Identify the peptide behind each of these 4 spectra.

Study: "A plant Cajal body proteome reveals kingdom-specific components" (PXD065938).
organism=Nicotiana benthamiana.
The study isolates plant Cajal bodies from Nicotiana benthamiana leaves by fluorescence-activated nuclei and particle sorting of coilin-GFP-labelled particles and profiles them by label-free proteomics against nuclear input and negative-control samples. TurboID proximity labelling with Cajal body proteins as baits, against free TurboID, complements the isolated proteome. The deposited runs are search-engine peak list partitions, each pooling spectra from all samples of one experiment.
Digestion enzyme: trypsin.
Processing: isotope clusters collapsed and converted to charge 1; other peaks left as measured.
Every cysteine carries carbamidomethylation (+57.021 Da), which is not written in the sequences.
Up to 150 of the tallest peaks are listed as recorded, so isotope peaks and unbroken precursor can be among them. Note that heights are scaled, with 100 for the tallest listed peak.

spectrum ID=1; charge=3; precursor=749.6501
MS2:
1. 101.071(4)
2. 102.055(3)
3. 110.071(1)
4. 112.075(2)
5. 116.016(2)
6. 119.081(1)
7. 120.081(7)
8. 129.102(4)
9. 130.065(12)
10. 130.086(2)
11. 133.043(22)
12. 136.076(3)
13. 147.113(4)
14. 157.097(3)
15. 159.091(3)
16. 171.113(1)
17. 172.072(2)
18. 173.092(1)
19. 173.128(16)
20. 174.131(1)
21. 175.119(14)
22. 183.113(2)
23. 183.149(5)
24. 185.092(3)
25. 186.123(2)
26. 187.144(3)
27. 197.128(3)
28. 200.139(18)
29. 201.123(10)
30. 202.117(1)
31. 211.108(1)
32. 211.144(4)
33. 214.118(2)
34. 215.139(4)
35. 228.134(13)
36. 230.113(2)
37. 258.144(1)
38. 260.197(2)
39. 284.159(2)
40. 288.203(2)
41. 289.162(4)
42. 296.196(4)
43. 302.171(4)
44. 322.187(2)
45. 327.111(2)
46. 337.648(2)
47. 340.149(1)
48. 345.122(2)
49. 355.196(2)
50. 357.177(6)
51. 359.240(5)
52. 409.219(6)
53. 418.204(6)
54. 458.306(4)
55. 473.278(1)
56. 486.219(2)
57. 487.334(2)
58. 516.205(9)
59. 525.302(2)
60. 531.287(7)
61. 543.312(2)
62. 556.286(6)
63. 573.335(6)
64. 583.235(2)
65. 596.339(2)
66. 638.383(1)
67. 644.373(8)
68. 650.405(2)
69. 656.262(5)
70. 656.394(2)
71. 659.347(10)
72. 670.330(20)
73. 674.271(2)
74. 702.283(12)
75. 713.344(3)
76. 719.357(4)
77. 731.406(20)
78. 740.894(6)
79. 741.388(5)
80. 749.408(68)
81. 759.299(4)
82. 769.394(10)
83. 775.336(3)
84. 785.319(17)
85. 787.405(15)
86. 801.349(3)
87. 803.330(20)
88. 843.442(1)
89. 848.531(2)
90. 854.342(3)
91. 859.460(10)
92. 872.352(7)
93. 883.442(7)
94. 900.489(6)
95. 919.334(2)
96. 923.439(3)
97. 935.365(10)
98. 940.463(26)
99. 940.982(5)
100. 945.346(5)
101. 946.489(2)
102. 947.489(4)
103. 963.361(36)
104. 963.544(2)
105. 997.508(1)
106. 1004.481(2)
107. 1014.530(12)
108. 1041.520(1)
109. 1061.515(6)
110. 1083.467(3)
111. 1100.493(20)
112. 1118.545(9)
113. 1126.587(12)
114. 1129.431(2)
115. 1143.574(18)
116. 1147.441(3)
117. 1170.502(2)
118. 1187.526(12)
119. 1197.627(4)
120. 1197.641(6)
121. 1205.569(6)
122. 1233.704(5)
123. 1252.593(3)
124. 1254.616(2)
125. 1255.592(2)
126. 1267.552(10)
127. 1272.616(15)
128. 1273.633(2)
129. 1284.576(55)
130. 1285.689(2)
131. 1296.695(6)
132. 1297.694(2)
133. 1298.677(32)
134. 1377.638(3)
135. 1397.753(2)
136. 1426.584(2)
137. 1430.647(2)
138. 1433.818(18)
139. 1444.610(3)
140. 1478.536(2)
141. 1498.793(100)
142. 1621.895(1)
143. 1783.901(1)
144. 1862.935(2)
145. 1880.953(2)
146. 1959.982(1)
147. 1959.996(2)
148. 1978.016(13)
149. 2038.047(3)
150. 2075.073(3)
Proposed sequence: REDDWTCPSCGNVNFSFR (prob. 99%)
Calculated mass: 2245.9269 Da
Annotated peaks: 175.119 y1; 322.187 y2; 409.219 y3; 556.286 y4; 670.330 y5; 769.394 y6; 883.442 y7; 940.463 y8; 1100.493 y9; 1187.526 y10; 1284.576 y11; 1444.610 y12; 516.205 b4; 702.283 b5; 803.330 b6; 963.361 b7; 1147.441 b9; 1478.536 b12; 923.439 y8-NH3; 1083.467 y9-NH3; 1170.502 y10-NH3; 1267.552 y11-NH3; 785.319 b6-H2O; 945.346 b7-H2O; 1129.431 b9-H2O; 775.336 a6; 935.365 a7; 327.111 internal CPS-H2O; 345.122 internal CPS; 102.055 Imm-E; 120.081 Imm-F; 133.043 Imm-C(cam); 159.091 Imm-W

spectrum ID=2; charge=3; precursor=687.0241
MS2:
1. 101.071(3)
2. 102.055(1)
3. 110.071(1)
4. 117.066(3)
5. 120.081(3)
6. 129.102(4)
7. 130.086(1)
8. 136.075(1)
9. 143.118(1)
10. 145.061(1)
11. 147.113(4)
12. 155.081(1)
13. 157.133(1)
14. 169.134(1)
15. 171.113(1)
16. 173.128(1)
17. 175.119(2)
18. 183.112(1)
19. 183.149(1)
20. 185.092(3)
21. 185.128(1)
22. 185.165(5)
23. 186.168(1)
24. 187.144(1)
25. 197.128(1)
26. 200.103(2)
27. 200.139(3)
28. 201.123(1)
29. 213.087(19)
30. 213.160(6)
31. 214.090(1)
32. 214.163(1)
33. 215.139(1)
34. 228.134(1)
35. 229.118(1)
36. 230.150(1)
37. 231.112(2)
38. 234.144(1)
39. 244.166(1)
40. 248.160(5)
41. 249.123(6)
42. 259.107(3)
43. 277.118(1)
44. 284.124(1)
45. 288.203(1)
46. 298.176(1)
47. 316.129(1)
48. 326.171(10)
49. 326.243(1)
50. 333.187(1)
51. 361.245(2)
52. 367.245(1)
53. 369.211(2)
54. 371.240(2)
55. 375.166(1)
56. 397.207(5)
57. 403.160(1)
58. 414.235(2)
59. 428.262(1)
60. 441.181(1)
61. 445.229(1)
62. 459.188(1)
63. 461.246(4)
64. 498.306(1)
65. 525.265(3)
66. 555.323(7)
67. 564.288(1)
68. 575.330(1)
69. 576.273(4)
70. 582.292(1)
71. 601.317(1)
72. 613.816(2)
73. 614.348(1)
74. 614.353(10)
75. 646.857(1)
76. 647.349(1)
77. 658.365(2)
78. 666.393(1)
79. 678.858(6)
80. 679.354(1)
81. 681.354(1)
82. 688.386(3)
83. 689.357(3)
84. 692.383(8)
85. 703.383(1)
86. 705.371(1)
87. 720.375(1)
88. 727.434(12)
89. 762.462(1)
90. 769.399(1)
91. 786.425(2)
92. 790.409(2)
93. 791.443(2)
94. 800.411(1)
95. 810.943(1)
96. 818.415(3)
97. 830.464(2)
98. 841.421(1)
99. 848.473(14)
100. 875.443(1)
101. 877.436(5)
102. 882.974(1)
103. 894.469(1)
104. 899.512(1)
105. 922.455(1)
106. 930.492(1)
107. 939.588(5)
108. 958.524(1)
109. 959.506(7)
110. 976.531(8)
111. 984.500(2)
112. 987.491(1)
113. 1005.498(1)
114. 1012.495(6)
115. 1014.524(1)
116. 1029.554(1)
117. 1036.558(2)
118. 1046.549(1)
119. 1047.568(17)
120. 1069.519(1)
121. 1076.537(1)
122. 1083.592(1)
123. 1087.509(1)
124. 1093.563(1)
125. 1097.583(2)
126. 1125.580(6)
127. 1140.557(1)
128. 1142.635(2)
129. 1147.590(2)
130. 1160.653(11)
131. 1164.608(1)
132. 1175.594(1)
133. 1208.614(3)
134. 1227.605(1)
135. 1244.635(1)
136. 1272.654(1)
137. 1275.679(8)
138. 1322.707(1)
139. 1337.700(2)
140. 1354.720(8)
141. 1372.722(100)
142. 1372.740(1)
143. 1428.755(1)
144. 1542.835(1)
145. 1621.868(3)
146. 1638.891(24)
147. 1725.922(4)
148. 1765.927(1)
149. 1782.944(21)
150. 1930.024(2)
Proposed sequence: EFGSPIRPVAQSTLDQASR (prob. 99%)
Calculated mass: 2058.0494 Da
Annotated peaks: 175.119 y1; 333.187 y3; 461.246 y4; 576.273 y5; 689.357 y6; 790.409 y7; 877.436 y8; 1005.498 y9; 1076.537 y10; 1175.594 y11; 1272.654 y12; 1428.755 y13; 1638.891 y15; 1725.922 y16; 1782.944 y17; 1930.024 y18; 277.118 b2; 987.491 y9-H2O; 1621.868 y15-NH3; 810.943 y15-H2O 2+; 1765.927 y17-NH3; 882.974 y17-H2O 2+; 259.107 b2-H2O; 316.129 b3-H2O; 403.160 b4-H2O; 769.399 b7-H2O; 1036.558 b10-H2O; 1164.608 b11-H2O; 102.055 a1; 249.123 a2; 681.354 precursor-NH3 3+; 298.176 internal SPI; 367.245 internal PIR; 101.071 Imm-Q; 120.081 Imm-F

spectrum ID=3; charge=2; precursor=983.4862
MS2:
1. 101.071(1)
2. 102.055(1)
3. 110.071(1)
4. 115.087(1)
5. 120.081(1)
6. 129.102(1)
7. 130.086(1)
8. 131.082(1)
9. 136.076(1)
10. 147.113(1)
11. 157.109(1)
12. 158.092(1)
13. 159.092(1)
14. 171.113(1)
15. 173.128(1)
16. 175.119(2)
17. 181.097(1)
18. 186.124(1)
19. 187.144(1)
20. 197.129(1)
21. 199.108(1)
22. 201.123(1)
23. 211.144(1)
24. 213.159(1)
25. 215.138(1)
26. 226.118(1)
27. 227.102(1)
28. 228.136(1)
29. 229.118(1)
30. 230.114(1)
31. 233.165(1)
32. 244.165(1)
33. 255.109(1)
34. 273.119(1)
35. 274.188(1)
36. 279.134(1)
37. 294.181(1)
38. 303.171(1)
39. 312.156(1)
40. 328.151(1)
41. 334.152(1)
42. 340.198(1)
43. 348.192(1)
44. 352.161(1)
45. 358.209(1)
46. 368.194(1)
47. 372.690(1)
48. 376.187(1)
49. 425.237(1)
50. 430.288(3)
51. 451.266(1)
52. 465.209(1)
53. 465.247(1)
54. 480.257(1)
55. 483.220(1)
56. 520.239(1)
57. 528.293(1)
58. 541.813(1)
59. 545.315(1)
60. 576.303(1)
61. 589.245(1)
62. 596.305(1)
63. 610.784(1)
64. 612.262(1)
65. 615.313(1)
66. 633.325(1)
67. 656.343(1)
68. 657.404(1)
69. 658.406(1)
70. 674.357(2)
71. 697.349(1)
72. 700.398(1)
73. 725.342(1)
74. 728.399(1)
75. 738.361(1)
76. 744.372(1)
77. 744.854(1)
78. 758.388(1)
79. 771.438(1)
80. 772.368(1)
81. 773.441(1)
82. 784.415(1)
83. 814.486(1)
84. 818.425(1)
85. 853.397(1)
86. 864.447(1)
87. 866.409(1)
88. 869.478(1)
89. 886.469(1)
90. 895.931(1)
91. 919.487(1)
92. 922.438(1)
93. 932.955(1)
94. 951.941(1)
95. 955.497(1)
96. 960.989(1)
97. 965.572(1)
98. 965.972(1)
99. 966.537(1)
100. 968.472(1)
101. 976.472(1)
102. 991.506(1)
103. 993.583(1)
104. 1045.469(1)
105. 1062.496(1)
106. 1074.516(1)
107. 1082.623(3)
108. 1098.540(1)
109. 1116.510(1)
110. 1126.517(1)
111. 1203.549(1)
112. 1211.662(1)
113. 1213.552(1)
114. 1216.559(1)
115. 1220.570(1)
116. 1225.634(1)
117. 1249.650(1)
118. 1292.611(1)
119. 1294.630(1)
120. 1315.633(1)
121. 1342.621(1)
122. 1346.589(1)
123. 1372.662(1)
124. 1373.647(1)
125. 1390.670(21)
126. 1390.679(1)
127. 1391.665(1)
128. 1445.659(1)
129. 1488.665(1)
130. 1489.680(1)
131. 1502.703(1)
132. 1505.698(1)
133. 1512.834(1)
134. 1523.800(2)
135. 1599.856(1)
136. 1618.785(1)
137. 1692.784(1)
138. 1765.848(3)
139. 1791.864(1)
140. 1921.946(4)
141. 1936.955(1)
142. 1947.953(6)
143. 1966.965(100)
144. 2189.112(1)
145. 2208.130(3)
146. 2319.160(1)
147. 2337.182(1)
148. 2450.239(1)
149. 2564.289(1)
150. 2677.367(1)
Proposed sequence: TVFIDGLSASWDEDRVR (prob. 90%)
Calculated mass: 1964.9592 Da
Annotated peaks: 175.119 y1; 274.188 y2; 430.288 y3; 545.315 y4; 674.357 y5; 1062.496 y8; 1220.570 y10; 610.784 y10 2+; 1390.670 y12; 1505.698 y13; 1618.785 y14; 1765.848 y15; 932.955 y16 2+; 201.123 b2; 348.192 b3; 576.303 b5; 633.325 b6; 991.506 b10; 1292.611 b12; 1692.784 b15; 1791.864 b16; 157.109 y1-H2O; 158.092 y1-NH3; 528.293 y4-NH3; 656.343 y5-H2O; 1045.469 y8-NH3; 1116.510 y9-NH3; 1203.549 y10-NH3; 1315.633 y11-H2O; 1372.662 y12-H2O; 1373.647 y12-NH3; 1488.665 y13-NH3; 615.313 b6-H2O; 728.399 b7-H2O; 886.469 b9-H2O; 173.128 a2; 376.187 internal FID; 102.055 Imm-E; 120.081 Imm-F; 159.092 Imm-W; 1391.665 y12 13C; 1489.680 y13-NH3 13C

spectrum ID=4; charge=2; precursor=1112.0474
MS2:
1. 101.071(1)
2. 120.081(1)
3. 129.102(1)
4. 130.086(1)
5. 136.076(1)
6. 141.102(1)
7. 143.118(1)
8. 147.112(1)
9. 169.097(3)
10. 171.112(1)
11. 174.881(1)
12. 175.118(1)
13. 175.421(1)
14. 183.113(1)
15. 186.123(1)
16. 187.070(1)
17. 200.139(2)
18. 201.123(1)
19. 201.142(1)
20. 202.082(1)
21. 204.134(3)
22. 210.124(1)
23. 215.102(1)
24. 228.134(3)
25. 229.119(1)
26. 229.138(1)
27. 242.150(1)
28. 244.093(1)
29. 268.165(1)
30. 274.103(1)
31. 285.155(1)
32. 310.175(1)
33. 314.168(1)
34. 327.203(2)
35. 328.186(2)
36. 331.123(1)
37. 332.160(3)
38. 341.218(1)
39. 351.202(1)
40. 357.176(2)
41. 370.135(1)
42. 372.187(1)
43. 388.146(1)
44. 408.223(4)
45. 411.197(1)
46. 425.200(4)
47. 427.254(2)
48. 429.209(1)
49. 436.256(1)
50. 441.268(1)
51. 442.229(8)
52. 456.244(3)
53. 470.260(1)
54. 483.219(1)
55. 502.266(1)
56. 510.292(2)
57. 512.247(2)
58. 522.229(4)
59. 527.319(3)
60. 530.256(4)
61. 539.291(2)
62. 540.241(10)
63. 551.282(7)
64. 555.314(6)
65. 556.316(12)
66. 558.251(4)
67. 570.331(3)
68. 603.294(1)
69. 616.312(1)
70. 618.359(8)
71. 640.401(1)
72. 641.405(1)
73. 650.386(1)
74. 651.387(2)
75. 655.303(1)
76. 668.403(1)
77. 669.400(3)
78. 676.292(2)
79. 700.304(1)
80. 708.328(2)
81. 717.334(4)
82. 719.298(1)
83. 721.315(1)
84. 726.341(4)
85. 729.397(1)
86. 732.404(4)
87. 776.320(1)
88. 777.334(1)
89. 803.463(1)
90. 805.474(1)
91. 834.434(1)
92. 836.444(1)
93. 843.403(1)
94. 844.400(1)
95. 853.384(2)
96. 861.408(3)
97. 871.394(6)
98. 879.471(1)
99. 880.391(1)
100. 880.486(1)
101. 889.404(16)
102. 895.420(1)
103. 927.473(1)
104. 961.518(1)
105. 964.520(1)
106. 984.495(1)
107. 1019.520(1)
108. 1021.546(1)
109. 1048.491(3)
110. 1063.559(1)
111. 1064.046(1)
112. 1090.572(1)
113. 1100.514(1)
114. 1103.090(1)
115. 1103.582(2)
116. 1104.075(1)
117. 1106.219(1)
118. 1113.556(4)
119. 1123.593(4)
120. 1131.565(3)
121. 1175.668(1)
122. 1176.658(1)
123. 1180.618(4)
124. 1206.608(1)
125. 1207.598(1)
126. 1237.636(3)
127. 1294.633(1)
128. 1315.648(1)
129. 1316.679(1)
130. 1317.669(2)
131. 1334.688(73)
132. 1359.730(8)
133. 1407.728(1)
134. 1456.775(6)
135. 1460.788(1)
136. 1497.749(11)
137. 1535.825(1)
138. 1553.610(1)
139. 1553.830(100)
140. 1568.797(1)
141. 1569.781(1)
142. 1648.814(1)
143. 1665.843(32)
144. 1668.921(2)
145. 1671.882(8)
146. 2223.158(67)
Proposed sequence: GLGGSGEPAYPGGPFFNPLGFGK (prob. 99%)
Calculated mass: 2222.0797 Da
Annotated peaks: 147.112 y1; 204.134 y2; 351.202 y3; 408.223 y4; 618.359 y6; 732.404 y7; 879.471 y8; 1123.593 y10; 1180.618 y11; 1237.636 y12; 1334.688 y13; 1497.749 y14; 1568.797 y15; 1665.843 y16; 171.112 b2; 228.134 b3; 285.155 b4; 372.187 b5; 429.209 b6; 558.251 b7; 655.303 b8; 726.341 b9; 889.404 b10; 129.102 y1-H2O; 130.086 y1-NH3; 186.123 y2-H2O; 1317.669 y13-NH3; 1648.814 y16-NH3; 210.124 b3-H2O; 411.197 b6-H2O; 540.241 b7-H2O; 708.328 b9-H2O; 871.394 b10-H2O; 143.118 a2; 200.139 a3; 530.256 a7; 861.408 a10; 202.082 internal GGS; 268.165 internal PLG; 274.103 internal SGE; 331.123 internal GSGE; 332.160 internal PAY; 603.294 internal PFFNP; 120.081 Imm-F; 136.076 Imm-Y; 229.138 b3 13C